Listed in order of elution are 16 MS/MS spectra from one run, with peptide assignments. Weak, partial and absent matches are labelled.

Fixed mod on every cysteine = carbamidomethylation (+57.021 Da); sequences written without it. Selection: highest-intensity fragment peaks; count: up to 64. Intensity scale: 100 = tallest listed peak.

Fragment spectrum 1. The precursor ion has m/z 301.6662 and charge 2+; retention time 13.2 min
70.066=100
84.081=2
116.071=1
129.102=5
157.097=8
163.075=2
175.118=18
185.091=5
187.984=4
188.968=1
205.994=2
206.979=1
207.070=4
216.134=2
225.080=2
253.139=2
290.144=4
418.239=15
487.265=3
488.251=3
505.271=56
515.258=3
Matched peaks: nothing assigned
Peptide: not identified

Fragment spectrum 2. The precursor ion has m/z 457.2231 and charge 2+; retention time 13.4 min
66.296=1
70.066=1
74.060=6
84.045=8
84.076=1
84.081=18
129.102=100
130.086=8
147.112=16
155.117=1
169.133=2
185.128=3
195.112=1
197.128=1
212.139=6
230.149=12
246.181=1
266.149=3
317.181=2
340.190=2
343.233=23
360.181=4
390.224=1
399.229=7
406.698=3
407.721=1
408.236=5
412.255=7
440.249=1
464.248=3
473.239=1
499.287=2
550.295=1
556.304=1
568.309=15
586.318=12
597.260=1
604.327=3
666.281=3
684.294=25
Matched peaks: 147.112 (y1) | 246.181 (y2) | 343.233 (y3) | 597.260 (y5) | 684.294 (y6) | 406.698 (y7²⁺) | 230.149 (b2) | 317.181 (b3) | 129.102 (y1-H2O) | 130.086 (y1-NH3) | 412.255 (y4-H3PO4) | 499.287 (y5-H3PO4) | 586.318 (y6-H3PO4) | 666.281 (y6-H2O) | 212.139 (b2-H2O) | 473.239 (b5-H3PO4) | 74.060 (a1) | 408.236 (p-H3PO4²⁺) | 169.133 (internal-PV-CO) | 197.128 (internal-PV) | 70.066 (immonium P) | 84.081 (immonium K-NH3)
Peptide: TKSSS[Phospho]PVK
Posterior probability: 0.90

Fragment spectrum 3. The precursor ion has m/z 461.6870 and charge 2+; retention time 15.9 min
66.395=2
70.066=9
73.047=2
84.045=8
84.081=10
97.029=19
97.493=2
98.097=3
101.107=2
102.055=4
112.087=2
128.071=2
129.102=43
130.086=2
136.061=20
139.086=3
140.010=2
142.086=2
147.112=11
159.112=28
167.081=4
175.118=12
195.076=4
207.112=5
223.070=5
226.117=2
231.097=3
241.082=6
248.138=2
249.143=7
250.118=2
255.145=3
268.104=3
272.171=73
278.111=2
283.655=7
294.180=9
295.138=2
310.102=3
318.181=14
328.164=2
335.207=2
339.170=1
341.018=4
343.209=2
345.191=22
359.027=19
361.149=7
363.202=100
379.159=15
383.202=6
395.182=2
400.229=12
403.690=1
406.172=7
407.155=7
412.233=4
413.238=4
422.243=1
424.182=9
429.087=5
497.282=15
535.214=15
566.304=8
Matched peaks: 175.118 (y1) | 272.171 (y2) | 400.229 (y3) | 497.282 (y4) | 249.143 (y4²⁺) | 255.145 (y2-NH3) | 383.202 (y3-NH3) | 566.304 (y5-H3PO4) | 283.655 (y5-H3PO4²⁺) | 241.082 (b2-H2O) | 102.055 (a1) | 231.097 (a2) | 70.066 (immonium P) | 84.045 (immonium E-H2O) | 112.087 (immonium R-NH3)
Peptide: EES[Phospho]PQPR
Posterior probability: 0.90

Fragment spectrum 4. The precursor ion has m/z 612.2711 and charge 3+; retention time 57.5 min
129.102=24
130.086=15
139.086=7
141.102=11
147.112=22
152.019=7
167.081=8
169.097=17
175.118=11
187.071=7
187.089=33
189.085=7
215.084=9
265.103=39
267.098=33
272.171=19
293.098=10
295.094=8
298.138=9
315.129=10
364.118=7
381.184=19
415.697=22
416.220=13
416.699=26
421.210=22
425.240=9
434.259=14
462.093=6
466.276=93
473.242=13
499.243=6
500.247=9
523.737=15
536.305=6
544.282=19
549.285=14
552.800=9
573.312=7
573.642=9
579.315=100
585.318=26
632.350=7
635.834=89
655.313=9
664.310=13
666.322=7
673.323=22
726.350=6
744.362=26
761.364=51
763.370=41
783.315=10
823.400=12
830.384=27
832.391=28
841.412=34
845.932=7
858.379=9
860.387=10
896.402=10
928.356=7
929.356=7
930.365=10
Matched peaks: nothing assigned
Peptide: unknown

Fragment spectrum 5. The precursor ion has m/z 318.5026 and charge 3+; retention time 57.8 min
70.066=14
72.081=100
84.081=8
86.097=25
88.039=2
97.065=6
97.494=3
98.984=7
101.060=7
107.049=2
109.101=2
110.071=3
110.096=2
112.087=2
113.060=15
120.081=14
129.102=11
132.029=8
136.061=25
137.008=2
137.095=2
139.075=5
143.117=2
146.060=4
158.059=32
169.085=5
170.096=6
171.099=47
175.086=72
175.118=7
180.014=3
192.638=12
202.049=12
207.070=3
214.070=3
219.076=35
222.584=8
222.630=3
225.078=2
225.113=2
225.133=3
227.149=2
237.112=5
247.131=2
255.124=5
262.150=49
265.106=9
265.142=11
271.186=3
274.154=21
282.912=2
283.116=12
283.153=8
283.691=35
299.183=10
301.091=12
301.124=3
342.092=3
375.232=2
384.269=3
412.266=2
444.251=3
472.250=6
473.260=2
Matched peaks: nothing assigned
Peptide: unknown

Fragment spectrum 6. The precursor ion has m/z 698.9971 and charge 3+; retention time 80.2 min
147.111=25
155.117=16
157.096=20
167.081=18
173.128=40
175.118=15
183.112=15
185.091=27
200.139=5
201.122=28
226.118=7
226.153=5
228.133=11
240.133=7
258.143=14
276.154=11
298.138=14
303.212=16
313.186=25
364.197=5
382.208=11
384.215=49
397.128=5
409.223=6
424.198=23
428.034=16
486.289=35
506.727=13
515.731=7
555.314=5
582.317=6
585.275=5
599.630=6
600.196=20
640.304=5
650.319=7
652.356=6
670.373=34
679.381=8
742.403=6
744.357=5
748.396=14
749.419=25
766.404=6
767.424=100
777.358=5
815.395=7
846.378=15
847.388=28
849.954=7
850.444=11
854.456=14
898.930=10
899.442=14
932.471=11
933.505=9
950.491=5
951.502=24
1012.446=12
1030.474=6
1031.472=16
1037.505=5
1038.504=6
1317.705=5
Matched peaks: 147.111 (y1) | 276.154 (y2) | 486.289 (y4) | 670.373 (y6) | 767.424 (y7) | 384.215 (y7²⁺) | 854.456 (y8) | 951.502 (y9) | 201.122 (b2) | 258.143 (y2-H2O) | 555.314 (y5-H2O) | 652.356 (y6-H2O) | 749.419 (y7-H2O) | 933.505 (y9-H2O) | 1317.705 (y13-H3PO4) | 183.112 (b2-H2O) | 582.317 (b6-H3PO4) | 766.404 (b8-H3PO4) | 846.378 (b8-H2O) | 173.128 (a2) | 157.096 (internal-SP-CO) | 167.081 (internal-SP-H2O) | 185.091 (internal-SP) | 313.186 (internal-PSK)
Peptide: LSPSKS[Phospho]PSLS[Phospho]PSPPSPLEK
Posterior probability: 0.75
Next best: LSPS[Phospho]KSPSLS[Phospho]PSPPSPLEK (0.10); LS[Phospho]PSKSPSLS[Phospho]PSPPSPLEK (0.05)

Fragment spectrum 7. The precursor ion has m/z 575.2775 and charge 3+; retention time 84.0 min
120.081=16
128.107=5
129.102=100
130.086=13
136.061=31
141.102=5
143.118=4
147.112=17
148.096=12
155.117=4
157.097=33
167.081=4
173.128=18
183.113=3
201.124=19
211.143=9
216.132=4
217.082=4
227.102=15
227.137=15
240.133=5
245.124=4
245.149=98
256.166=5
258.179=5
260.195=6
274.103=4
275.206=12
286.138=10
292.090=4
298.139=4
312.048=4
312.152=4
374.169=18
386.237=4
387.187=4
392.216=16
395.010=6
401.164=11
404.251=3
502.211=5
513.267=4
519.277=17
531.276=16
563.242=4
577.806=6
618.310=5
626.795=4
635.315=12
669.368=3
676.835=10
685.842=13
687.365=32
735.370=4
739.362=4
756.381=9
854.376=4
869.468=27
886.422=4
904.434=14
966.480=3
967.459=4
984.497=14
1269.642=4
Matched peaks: nothing assigned
Peptide: no confident match

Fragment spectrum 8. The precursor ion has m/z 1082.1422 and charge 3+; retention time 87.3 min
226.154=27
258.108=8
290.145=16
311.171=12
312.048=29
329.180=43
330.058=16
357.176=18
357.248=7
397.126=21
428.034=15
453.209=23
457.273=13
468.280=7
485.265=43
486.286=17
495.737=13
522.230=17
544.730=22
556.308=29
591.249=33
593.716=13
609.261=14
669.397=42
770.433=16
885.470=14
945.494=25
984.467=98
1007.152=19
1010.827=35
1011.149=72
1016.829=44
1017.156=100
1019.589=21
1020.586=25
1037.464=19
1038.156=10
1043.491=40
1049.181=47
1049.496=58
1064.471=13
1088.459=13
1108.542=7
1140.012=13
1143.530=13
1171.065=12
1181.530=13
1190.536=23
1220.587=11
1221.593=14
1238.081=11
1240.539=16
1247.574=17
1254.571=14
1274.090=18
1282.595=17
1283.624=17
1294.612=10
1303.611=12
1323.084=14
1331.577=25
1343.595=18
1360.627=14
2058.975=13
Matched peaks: 290.145 (y2) | 453.209 (y3) | 593.716 (y9²⁺) | 329.180 (b3) | 485.265 (b5) | 556.308 (b6) | 669.397 (b7) | 770.433 (b8) | 2058.975 (b22) | 522.230 (y4-H3PO4) | 609.261 (y5-H3PO4) | 1088.459 (y9-H3PO4) | 544.730 (y9-H3PO4²⁺) | 1331.577 (y26-H3PO4²⁺) | 311.171 (b3-H2O) | 1171.065 (b25-H3PO4²⁺) | 1220.587 (b26-H3PO4²⁺) | 457.273 (a5) | 1049.496 (p-H3PO4³⁺) | 258.108 (internal-AEG) | 357.176 (internal-AEGV)
Peptide: KAEGVALTNATGAVESTSQAGDRGS[Phospho]VSS[Phospho]YDR
Posterior probability: 0.80
Next best: KAEGVALTNATGAVESTSQAGDRGS[Phospho]VS[Phospho]SYDR (0.05)

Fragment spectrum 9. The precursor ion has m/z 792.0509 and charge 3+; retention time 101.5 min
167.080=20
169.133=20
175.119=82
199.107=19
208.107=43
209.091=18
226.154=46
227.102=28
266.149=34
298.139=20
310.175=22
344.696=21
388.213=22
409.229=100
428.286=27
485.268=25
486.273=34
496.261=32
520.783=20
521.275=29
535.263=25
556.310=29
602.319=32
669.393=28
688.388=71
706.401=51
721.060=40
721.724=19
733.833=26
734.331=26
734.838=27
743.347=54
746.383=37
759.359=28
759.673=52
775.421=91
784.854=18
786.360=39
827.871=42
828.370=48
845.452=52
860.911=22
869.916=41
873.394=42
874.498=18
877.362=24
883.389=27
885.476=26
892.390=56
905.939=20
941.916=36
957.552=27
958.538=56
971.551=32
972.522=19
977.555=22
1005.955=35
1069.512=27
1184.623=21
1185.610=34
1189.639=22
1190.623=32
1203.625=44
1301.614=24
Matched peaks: 175.119 (y1) | 409.229 (y3) | 786.360 (y6) | 873.394 (y7) | 1069.512 (y9) | 535.263 (y9²⁺) | 688.388 (y6-H3PO4) | 344.696 (y6-H3PO4²⁺) | 775.421 (y7-H3PO4) | 388.213 (y7-H3PO4²⁺) | 874.498 (y8-H3PO4) | 971.551 (y9-H3PO4) | 486.273 (y9-H3PO4²⁺) | 1301.614 (y11-H3PO4) | 208.107 (b2-H2O) | 209.091 (b2-NH3) | 521.275 (b5-NH3) | 746.383 (b7-NH3) | 845.452 (b8-NH3) | 957.552 (b9-H2O) | 958.538 (b9-NH3) | 226.154 (internal-PK)
Peptide: QPPKSPQVLYS[Phospho]PVSPLS[Phospho]PHR
Posterior probability: 0.75
Next best: QPPKSPQVLYS[Phospho]PVS[Phospho]PLSPHR (0.10)

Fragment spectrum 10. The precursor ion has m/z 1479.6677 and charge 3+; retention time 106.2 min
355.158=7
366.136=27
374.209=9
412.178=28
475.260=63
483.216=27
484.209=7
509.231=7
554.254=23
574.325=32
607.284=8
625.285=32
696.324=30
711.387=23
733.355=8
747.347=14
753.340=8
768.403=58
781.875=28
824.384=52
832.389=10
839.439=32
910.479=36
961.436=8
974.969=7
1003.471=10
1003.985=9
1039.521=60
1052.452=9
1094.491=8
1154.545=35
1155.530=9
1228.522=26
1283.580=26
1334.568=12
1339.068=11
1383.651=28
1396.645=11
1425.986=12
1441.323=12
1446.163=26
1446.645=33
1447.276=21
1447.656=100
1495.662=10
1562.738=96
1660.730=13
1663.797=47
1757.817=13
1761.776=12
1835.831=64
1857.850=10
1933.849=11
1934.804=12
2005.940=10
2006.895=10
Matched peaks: nothing assigned
Peptide: not identified

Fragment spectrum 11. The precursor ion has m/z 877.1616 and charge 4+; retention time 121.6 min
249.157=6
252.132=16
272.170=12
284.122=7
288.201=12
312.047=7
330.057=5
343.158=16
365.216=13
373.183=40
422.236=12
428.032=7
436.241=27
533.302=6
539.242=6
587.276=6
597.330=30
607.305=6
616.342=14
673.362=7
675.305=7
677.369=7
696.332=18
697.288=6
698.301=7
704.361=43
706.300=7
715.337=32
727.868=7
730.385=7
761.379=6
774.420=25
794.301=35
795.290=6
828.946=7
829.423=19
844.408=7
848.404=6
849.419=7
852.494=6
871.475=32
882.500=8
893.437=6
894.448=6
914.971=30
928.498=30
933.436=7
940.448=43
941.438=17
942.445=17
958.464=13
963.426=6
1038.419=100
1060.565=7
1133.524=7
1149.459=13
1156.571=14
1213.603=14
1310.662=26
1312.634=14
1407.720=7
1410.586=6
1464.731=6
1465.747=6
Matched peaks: nothing assigned
Peptide: no reliable match

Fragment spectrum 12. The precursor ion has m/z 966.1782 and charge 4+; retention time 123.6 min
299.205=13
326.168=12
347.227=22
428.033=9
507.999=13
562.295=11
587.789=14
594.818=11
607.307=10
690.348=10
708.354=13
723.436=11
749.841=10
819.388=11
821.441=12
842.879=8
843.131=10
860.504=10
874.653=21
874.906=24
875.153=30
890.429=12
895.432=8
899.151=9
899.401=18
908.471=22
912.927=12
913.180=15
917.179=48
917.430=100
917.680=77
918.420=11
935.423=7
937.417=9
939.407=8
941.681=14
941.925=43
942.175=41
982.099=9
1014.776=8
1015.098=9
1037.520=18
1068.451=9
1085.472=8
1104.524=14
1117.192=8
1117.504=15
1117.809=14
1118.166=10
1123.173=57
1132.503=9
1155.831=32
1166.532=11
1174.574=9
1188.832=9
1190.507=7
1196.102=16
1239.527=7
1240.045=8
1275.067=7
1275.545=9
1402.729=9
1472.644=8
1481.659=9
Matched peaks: 347.227 (y3) | 607.307 (y5) | 708.354 (y6) | 821.441 (y7) | 908.471 (y8) | 1037.520 (y9) | 1174.574 (y10) | 587.789 (y10²⁺) | 1117.809 (y28³⁺) | 299.205 (b3) | 723.436 (b7) | 860.504 (b8) | 594.818 (b11²⁺) | 1402.729 (b13) | 690.348 (y6-H2O) | 941.681 (p-H3PO4⁴⁺) | 941.925 (p-H3PO4⁴⁺ isotope) | 942.175 (p-H3PO4⁴⁺ 2nd isotope)
Peptide: VAKPDLVHQEAVDKEESYES[Phospho]S[Phospho]GEHESLTMESLK
Posterior probability: 0.25
Next best: VAKPDLVHQEAVDKEES[Phospho]YES[Phospho]SGEHESLTMESLK (0.20); VAKPDLVHQEAVDKEES[Phospho]YESS[Phospho]GEHESLTMESLK (0.15); VAKPDLVHQEAVDKEES[Phospho]Y[Phospho]ESSGEHESLTMESLK (0.10)

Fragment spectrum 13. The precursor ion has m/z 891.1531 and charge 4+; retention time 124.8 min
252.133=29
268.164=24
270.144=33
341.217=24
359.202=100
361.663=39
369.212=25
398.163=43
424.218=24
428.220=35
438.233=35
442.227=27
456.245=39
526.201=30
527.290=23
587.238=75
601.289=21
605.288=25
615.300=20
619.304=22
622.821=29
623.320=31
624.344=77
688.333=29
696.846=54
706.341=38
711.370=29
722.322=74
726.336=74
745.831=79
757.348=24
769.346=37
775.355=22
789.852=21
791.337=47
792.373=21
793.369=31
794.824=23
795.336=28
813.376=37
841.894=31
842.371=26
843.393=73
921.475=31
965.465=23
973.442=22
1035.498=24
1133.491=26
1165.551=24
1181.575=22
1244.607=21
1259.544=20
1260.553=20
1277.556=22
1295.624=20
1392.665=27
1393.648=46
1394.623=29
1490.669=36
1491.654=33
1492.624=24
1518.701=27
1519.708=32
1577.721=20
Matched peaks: 359.202 (y3) | 526.201 (y4) | 722.322 (y6) | 361.663 (y6²⁺) | 794.824 (y14²⁺) | 442.227 (b5) | 605.288 (b6) | 706.341 (b7) | 793.369 (b8) | 1277.556 (b13) | 1518.701 (b15) | 428.220 (y4-H3PO4) | 527.290 (y5-H3PO4) | 624.344 (y6-H3PO4) | 791.337 (y7-H3PO4) | 1133.491 (y11-H3PO4) | 1490.669 (y14-H3PO4) | 745.831 (y14-H3PO4²⁺) | 973.442 (y19-H3PO4²⁺) | 424.218 (b5-H2O) | 688.333 (b7-H2O) | 775.355 (b8-H2O) | 1259.544 (b13-H2O) | 252.133 (internal-PTA-H2O) | 268.164 (internal-PGL) | 270.144 (internal-PTA) | 369.212 (internal-PTAV) | 398.163 (internal-PGQD) | 456.245 (internal-PTAVS) | 619.304 (internal-PGLYTS) | 1260.553 (b13-H2O isotope) | 1519.708 (b15 isotope)
Peptide: SSPGLYTSPGQDSLQPTAVSPPYGGDIS[Phospho]PVS[Phospho]PSR
Posterior probability: 0.85

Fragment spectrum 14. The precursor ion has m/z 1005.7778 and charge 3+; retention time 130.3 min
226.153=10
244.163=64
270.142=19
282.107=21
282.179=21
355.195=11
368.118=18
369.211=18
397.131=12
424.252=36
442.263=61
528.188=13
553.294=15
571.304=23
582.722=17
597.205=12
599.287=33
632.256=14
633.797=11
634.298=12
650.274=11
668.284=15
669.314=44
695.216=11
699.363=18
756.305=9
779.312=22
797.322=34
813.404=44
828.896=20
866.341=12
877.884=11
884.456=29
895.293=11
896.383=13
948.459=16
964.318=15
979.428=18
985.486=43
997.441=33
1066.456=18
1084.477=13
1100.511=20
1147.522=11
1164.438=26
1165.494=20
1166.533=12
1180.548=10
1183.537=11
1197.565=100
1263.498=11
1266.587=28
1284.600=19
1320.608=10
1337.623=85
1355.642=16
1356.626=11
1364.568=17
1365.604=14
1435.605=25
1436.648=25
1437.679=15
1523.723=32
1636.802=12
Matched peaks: 244.163 (y2) | 442.263 (y4) | 571.304 (y5) | 699.363 (y6) | 813.404 (y7) | 985.486 (y9) | 1100.511 (y10) | 1197.565 (y11) | 599.287 (y11²⁺) | 1364.568 (y12) | 1435.605 (y13) | 368.118 (b3) | 895.293 (b8) | 226.153 (y2-H2O) | 424.252 (y4-H2O) | 553.294 (y5-H2O) | 1180.548 (y11-NH3) | 1266.587 (y12-H3PO4) | 633.797 (y12-H3PO4²⁺) | 1337.623 (y13-H3PO4) | 669.314 (y13-H3PO4²⁺) | 1523.723 (y15-H3PO4) | 1636.802 (y16-H3PO4) | 270.142 (b3-H3PO4) | 668.284 (b7-H3PO4) | 797.322 (b8-H3PO4) | 964.318 (b9-H2O) | 997.441 (b10-H3PO4) | 1084.477 (b11-H3PO4) | 1164.438 (b11-H2O) | 1183.537 (b12-H3PO4) | 1263.498 (b12-H2O) | 528.188 (internal-PDDAE) | 634.298 (y12-H3PO4²⁺ isotope)
Peptide: SLS[Phospho]PDDAESLSVLSVAS[Phospho]PDTANQEPTPK
Posterior probability: 0.85
Next best: S[Phospho]LSPDDAESLSVLSVAS[Phospho]PDTANQEPTPK (0.15)

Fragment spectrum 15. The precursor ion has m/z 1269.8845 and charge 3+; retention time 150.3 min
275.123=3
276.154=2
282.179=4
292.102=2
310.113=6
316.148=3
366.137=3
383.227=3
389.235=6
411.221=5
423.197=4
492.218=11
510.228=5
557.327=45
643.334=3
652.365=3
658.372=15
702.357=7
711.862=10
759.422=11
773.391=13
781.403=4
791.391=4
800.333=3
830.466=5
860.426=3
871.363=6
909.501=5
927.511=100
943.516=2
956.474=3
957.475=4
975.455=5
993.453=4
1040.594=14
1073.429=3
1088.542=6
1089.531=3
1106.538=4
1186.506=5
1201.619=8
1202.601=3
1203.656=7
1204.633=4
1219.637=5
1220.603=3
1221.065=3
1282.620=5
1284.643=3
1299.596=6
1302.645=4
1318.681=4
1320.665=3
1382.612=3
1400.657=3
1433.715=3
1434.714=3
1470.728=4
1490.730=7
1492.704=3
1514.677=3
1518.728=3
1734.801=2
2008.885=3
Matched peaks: 276.154 (y2) | 389.235 (y3) | 557.327 (y5) | 658.372 (y6) | 759.422 (y7) | 830.466 (y8) | 927.511 (y9) | 1040.594 (y10) | 1203.656 (y11) | 1318.681 (y12) | 1433.715 (y13) | 1490.730 (y14) | 1734.801 (y16) | 310.113 (b3) | 423.197 (b4) | 800.333 (b7) | 871.363 (b8) | 1073.429 (b10) | 1186.506 (b11) | 1299.596 (b12) | 1400.657 (b13) | 1514.677 (b14) | 909.501 (y9-H2O) | 2008.885 (y19-NH3) | 292.102 (b3-H2O) | 492.218 (b5-H3PO4) | 702.357 (b7-H3PO4) | 773.391 (b8-H3PO4) | 860.426 (b9-H3PO4) | 975.455 (b10-H3PO4) | 1088.542 (b11-H3PO4) | 1201.619 (b12-H3PO4) | 282.179 (internal-PLA) | 316.148 (internal-SDI) | 383.227 (internal-LPAT) | 411.221 (internal-PALE) | 1434.714 (y13 isotope)
Peptide: GHDLS[Phospho]PLASDILTNTS[Phospho]GSM[Oxidation]DEGDDYLPATTPALEK
Posterior probability: 0.40
Next best: GHDLS[Phospho]PLASDILTNTSGS[Phospho]M[Oxidation]DEGDDYLPATTPALEK (0.30); GHDLS[Phospho]PLASDILTNT[Phospho]SGSM[Oxidation]DEGDDYLPATTPALEK (0.20)

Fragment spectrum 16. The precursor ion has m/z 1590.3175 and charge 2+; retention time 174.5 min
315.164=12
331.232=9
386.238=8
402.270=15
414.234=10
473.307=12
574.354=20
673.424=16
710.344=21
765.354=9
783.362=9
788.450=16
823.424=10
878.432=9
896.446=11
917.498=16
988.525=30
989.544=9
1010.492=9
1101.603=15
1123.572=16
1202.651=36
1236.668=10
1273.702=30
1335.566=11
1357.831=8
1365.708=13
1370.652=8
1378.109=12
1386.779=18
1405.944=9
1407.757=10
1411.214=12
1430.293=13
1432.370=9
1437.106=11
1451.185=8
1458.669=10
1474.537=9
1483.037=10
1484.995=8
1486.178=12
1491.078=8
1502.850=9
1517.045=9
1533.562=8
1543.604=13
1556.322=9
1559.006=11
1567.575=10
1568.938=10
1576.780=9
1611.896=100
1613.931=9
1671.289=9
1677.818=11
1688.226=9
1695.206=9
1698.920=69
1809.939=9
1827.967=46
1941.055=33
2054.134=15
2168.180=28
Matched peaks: 331.232 (y3) | 402.270 (y4) | 473.307 (y5) | 574.354 (y6) | 673.424 (y7) | 788.450 (y8) | 917.498 (y9) | 988.525 (y10) | 1101.603 (y11) | 1202.651 (y12) | 1273.702 (y13) | 1386.779 (y14) | 1611.896 (y16) | 1698.920 (y17) | 1827.967 (y18) | 1941.055 (y19) | 2054.134 (y20) | 2168.180 (y21) | 315.164 (b3) | 414.234 (b4) | 1809.939 (y18-H2O) | 386.238 (a4)
Peptide: LSNVSS[Phospho]SGSINLLESPQLATLAEDVTAALAK
Posterior probability: 0.25
Next best: LSNVS[Phospho]SSGSINLLESPQLATLAEDVTAALAK (0.25); LSNVSSS[Phospho]GSINLLESPQLATLAEDVTAALAK (0.25); LSNVSSSGS[Phospho]INLLESPQLATLAEDVTAALAK (0.15)

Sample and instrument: Species in the dataset: Macaca mulatta and Rattus norvegicus. The study develops an antibody-free, single-shot LC-MS/MS method to profile phosphorylation across the whole heat-stable tau protein, first in young versus aged rat frontal cortex and then in rhesus macaque prefrontal cortex. Macaques of different ages, young (<18 years) and aged (>18 years), including an aged animal with known low tau phosphorylation, were analysed. Each sample was run as total lysate and after TiO2 phosphopeptide enrichment, using either DTT or TCEP reduction. Heat-stable (boiled, high salt, beta-mercaptoethanol) brain lysate; DTT or TCEP reduction, iodoacetamide alkylation, trypsin digestion, C18 desalting; total or TiO2-enriched phosphopeptides; nanoAcquity C18 140 min gradient, Q Exactive Plus, top-20 DDA HCD. Experimental condition: material: dorsolateral prefrontal cortex; time: 25.3 years of age; age group: aged; extract: heat-stable fraction, TiO2 phosphopeptide enrichment. Protease for the digest: trypsin.